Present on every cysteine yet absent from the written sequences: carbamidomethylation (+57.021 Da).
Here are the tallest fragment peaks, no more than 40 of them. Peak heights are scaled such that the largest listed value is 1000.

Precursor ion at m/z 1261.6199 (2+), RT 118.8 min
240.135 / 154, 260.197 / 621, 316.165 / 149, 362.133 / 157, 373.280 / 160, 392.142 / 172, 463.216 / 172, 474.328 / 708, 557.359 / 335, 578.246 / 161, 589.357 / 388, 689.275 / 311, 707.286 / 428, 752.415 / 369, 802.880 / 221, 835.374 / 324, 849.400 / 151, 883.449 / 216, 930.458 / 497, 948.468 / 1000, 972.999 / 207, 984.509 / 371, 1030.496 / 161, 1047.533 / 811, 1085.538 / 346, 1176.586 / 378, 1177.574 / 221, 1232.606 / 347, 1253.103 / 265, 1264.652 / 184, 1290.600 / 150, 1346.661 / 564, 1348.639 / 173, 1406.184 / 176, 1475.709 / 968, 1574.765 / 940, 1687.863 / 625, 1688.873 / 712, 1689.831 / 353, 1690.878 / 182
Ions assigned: 260.20 [y2+ +LK], 373.28 [y3+ +I], 474.33 [y4+ +T], 589.36 [y5+ +D], 752.42 [y6+ +Y], 883.45 [y7+ +M], 984.51 [y8+ +T], 1085.54 [y9+ +T], 1232.61 [y10+ +F], 1346.66 [y11+ +N], 1475.71 [y12+ +E], 1574.77 [y13+ +V], 1687.86 [y14+ +L], 973.00 [y16++ +EK], 1030.50 [y17++ +D], 463.22 [b4+], 578.25 [b5+ +D], 707.29 [b6+ +E], 835.37 [b7+ +K], 948.47 [b8+ +L], 1047.53 [b9+ +V], 1176.59 [b10+ +E], 1290.60 [b11+ +N], 316.17 [b3-H2O+], 689.28 [b6-H2O+], 930.46 [b8-H2O+], 1253.10 [precursor-NH3++], 392.14 [int FED], 1688.87 [y14+ isotope]
Rank 1: VSFEDEKLVENFTTMYDTILK
Reliability: 99%
Chemical formula: C114H176N24O38S
Calculated mass: 2521.2298 Da
Share of listed intensity explained: 84%
Taxon: Bacillus atrophaeus
Stretches of unproven order: V1-E4, L20-K21

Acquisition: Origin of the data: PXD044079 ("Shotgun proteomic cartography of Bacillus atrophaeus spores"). Origin (species): Bacillus atrophaeus ATCC 9372. The sample: strain: ATCC 9372; material: spores; extract: SDS-PAGE single band, trypsin digest. The proteins were cleaved with trypsin. Spectrometer: Q Exactive HF.